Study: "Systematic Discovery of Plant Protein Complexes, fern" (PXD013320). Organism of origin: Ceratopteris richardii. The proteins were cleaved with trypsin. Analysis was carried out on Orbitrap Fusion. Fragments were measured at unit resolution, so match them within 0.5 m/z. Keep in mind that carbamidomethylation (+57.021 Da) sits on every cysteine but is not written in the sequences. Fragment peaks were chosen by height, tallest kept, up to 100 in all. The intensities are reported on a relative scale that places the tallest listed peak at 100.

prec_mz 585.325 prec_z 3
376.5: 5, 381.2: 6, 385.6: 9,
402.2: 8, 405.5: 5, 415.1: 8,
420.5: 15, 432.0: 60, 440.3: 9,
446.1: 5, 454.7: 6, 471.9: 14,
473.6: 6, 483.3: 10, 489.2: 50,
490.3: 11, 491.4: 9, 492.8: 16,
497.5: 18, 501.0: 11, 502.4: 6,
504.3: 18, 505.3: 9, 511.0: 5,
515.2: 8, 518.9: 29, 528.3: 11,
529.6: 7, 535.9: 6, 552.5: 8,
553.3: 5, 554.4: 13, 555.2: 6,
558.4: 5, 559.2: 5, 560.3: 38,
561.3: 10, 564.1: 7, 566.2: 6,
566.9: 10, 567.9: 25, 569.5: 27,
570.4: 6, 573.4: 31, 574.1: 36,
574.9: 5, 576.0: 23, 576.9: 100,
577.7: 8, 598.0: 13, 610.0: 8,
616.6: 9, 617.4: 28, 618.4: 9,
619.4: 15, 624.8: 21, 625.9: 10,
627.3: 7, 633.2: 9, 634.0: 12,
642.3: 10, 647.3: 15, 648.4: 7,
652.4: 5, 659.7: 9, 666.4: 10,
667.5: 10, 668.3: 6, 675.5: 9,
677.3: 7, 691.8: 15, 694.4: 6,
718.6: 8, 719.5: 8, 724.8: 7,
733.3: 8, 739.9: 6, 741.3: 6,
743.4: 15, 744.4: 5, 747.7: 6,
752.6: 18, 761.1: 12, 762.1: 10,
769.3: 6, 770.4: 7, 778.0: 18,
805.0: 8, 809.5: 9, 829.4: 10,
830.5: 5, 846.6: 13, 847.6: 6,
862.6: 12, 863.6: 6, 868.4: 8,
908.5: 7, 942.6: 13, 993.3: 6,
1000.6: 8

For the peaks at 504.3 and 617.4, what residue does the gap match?
The spacing comes out at 113.1. That corresponds to leucine or isoleucine (L/I), residue mass 113.1.

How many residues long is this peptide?
15 residues in total.

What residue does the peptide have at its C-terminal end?
Arginine, i.e. R.

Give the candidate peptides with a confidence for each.
1. KIYVLTQFNSASLNR (confidence 0.99)

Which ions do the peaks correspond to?
402.2 y3+ | 489.2 y4+ | 560.3 y5+ | 647.3 y6+ | 381.2 y7++ | 908.5 y8+ | 454.7 y8++ | 518.9 y9++ | 569.5 y10++ | 675.5 y12++ | 504.3 b4+ | 617.4 b5+ | 846.6 b7+ | 497.5 b8++ | 554.4 b9++ | 598.0 b10++ | 490.3 y4+ M+1 | 561.3 y5+ M+1 | 618.4 b5+ M+1 | 648.4 y6+ M+1 | 847.6 b7+ M+1

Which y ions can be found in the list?
y3, y4, y5, y6, y7, y8, y9, y10 and y12.

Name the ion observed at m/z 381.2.
m/z 381.2 corresponds to y7++, i.e. the last 7 residues (NSASLNR), charge 2+.

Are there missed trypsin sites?
1, after K1.